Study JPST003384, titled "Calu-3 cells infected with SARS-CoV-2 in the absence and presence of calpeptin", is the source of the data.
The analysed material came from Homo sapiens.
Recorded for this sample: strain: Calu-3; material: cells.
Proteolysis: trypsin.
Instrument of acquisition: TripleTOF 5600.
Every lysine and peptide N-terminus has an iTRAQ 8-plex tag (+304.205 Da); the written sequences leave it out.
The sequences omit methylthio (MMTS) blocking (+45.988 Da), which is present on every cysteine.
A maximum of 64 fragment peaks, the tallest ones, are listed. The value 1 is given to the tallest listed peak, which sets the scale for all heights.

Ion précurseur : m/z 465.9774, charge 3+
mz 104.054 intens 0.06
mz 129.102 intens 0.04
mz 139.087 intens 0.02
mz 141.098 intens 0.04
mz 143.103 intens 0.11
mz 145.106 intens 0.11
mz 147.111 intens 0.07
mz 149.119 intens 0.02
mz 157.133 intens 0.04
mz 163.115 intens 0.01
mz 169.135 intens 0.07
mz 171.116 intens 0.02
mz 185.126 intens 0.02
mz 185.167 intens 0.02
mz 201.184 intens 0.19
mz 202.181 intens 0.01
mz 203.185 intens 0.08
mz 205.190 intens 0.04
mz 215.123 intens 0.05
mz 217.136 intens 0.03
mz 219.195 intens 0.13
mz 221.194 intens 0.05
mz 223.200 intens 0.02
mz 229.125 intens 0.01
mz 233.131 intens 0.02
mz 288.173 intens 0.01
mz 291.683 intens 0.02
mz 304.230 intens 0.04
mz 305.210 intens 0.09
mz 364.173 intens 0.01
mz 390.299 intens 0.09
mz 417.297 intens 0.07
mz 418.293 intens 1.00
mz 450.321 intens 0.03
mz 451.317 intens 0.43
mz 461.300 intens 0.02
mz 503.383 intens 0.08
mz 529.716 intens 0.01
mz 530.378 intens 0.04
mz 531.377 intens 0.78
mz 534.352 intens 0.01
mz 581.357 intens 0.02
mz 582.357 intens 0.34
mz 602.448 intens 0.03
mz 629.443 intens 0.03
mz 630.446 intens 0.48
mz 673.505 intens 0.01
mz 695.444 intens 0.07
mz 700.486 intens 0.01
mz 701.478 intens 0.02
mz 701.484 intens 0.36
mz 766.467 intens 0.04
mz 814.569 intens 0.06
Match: LIVALMK
Estimated confidence: 0.98
Mods: only the fixed ones
Molecular formula: C51[13C]14H118N14[15N]2O14S
Theoretical neutral mass: 1394.9145 Da
Precursor error: -2.9 ppm
Matched intensity: 73%
Measured neutral mass: 1394.910 Da
Ions assigned: 104.054 (imm(M)), 157.133 (internal AL-28), 185.126 (internal AL), 291.683 (y2(2+)), 305.210 (cleaved tag), 390.299 (a1), 418.293 (b1), 451.317 (y1), 503.383 (a2), 531.377 (b2), 582.357 (y2), 602.448 (a3), 630.446 (b3), 695.444 (y3), 701.484 (b4), 766.467 (y4), 814.569 (b5)